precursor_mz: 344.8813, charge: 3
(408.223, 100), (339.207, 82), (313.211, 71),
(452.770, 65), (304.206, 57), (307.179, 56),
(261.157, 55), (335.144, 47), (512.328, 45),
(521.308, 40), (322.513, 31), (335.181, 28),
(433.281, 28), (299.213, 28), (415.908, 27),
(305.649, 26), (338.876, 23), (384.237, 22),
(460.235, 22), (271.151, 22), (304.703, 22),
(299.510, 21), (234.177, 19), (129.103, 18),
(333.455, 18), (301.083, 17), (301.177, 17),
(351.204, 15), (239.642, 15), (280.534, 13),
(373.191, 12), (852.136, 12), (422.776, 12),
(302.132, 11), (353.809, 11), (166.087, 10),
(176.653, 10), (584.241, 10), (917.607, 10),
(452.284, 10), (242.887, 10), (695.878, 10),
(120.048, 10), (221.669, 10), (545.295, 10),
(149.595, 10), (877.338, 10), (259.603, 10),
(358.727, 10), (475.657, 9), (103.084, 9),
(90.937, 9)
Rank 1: NRLKLGFGK - 99%
Monoisotopic mass: 1031.6240 Da
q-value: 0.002
Source protein: Msx2-interacting protein (SPEN, Q96T58)
Protein's organism: Homo sapiens
Fragment assignments: 129.103 (y1-H2O); 261.157 (y5^2); 271.151 (b2); 304.206 (b5-H2O^2); 304.703 (b5-NH3^2); 313.211 (b5^2); 338.876 (precursor-H2O^3); 339.207 (precursor-NH3^3); 351.204 (y3); 384.237 (b3); 408.223 (y4); 512.328 (b4); 521.308 (y5)

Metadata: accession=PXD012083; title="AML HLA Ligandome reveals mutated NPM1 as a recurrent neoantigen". The sample was taken from Homo sapiens. The sample: material: peripheral blood mononuclear cells; clinical group: acute myeloid leukemia; extract: HLA-bound peptides (immunoprecipitation). These are peptides measured without any protease digest. The fragmentation method was CID.